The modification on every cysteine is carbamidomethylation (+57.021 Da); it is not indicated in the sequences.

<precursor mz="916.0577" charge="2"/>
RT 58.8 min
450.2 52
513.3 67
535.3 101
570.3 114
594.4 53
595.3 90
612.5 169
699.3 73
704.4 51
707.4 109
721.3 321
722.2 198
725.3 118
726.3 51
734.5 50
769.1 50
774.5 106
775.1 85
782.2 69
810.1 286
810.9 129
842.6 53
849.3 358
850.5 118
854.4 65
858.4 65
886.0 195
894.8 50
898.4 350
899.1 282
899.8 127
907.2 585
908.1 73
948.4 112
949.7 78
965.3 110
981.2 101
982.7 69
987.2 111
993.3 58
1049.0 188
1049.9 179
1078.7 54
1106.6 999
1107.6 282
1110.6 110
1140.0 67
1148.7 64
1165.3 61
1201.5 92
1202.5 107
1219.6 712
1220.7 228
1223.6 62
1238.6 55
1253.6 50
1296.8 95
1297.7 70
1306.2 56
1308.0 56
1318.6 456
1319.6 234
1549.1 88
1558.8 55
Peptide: VIATKVLGTVKWFNVR - 50%; alternatively VLATKVLGTVKWFNVR - 50%
Precursor neutral mass: 1830.101 Da
Peak labels for the first candidate: y(9) at 1106.6, y(10) at 1219.6, precursor-H2O^2 at 907.2, y(11) at 1318.6, y(6) at 849.3, y(5) at 721.3, y(14)^2 at 810.1, y(9)+i at 1107.6, y(11)+i at 1319.6, y(10)+i at 1220.7, y(5)+i at 722.2, b(6) at 612.5, y(6)+i at 850.5, b(7) at 725.3, y(7) at 948.4, b(11) at 1110.6, b(7)-H2O at 707.4, y(10)-NH3 at 1202.5, y(13)^2 at 774.5, y(4) at 535.3, b(12) at 1296.8, y(10)-H2O at 1201.5, b(6)-NH3 at 595.3, b(12)+i at 1297.7, b(10) at 982.7, b(5) at 513.3, b(6)-H2O at 594.4, b(7)+i at 726.3, y(5)-NH3 at 704.4

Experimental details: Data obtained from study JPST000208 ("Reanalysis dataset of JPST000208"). The specimen is from Homo sapiens. Recorded for this sample: material: cultured cells; health: colorectal cancer; mixed cell lines: SW480 (non-metastatic) and SW620 (metastatic). Protease for the digest: trypsin. Mass spectrometer: LTQ Orbitrap Velos. Fragment m/z values are accurate only to about 0.5.